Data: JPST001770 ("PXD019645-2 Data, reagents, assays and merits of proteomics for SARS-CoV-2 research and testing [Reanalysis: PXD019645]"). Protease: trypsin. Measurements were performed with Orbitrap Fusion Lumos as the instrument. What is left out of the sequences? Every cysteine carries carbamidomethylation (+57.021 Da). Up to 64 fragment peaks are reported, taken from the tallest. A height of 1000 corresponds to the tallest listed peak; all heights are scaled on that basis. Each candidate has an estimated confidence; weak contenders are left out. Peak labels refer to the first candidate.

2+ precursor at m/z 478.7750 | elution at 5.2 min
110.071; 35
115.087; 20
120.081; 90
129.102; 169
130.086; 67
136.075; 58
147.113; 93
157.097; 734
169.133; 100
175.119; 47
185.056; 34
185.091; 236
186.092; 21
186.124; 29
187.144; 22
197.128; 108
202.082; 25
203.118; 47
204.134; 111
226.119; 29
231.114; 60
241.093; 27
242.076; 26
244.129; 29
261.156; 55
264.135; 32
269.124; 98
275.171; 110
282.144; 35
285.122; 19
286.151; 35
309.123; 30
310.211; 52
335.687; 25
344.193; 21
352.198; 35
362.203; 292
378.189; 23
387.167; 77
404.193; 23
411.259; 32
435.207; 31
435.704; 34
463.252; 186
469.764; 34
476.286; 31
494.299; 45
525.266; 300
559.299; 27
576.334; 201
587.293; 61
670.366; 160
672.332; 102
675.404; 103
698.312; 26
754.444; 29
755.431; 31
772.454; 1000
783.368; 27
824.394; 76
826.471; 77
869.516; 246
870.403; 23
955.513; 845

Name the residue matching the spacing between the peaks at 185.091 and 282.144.
The spacing comes out at 97.053. That corresponds to proline (P), residue mass 97.053.

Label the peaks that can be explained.
129.102 y1-18, 130.086 y1-17, 147.113 y1, 157.097 a2, 169.133 internal-PV-28, 185.091 b2, 197.128 internal-PV, 244.129 y2-17, 261.156 y2, 264.135 b3-18, 282.144 b3, 310.211 internal-PVI, 344.193 y3-18, 362.203 y3, 411.259 internal-PVIT, 463.252 y4, 469.764 precursor-18(2+), 476.286 b5-18, 494.299 b5, 576.334 y5, 675.404 y6, 754.444 y7-18, 755.431 y7-17, 772.454 y7, 869.516 y8

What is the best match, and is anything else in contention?
SPPVITTNK
Estimated probability: 0.99

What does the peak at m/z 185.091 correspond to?
The signal at m/z 185.091 corresponds to b2, namely the first 2 residues (SP), charge 1+.

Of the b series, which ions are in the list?
b2, b3 and b5.